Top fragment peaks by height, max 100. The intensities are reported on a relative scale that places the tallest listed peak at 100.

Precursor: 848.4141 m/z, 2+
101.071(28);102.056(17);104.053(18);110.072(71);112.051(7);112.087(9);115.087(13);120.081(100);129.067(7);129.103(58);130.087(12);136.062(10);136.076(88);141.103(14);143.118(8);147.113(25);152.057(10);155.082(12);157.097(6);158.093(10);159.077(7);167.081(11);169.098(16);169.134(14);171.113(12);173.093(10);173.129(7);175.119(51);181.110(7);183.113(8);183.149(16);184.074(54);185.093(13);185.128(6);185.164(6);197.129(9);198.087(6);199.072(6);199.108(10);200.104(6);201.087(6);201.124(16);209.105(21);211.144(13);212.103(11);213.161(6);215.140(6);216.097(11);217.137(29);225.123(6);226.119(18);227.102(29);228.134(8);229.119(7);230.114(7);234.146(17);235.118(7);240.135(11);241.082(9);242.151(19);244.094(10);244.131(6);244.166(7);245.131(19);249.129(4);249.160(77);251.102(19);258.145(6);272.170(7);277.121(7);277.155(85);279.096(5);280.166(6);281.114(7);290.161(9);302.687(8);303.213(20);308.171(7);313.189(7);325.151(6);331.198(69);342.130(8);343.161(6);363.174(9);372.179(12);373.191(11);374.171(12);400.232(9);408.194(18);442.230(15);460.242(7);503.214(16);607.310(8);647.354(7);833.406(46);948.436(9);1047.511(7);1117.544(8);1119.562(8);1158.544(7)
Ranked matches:
1. YLMLQVDPEFEPSK	strong
Modifications: none | Chemical formula: C78H118N16O24S | Calculated monoisotopic mass: 1694.8226 Da | Precursor error: -5.3 ppm | Explained intensity: 46% | Bonds covered: 10 of 13 | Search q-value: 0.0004 | Source protein: Bifunctional purine biosynthesis protein (ad-5, Q7SDI1) | Residues: 362-375 | Taxon: Neurospora crassa | Residues the ladder does not order: Y1-L2, L4-Q5, P8-E9
Peak identities:
147.11 → y(1)
234.15 → y(2)
331.20 → y(3)
460.24 → y(4)
607.31 → y(5)
833.41 → y(7)
948.44 → y(8)
1047.51 → y(9)
277.16 → b(2)
408.19 → b(3)
129.10 → y(1)-H2O
130.09 → y(1)-NH3
313.19 → y(3)-H2O
442.23 → y(4)-H2O
1158.54 → y(10)-NH3
249.16 → a(2)
342.13 → internal-DPE
343.16 → internal-QVD
373.19 → internal-MLQ
374.17 → internal-PEF
503.21 → internal-PEFE
101.07 → Imm-Q
102.06 → Imm-E
104.05 → Imm-M
120.08 → Imm-F
136.08 → Imm-Y

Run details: The specimen is from Neurospora crassa. Cleavage enzyme: trypsin. The mass spectrometer used for acquisition was Q Exactive.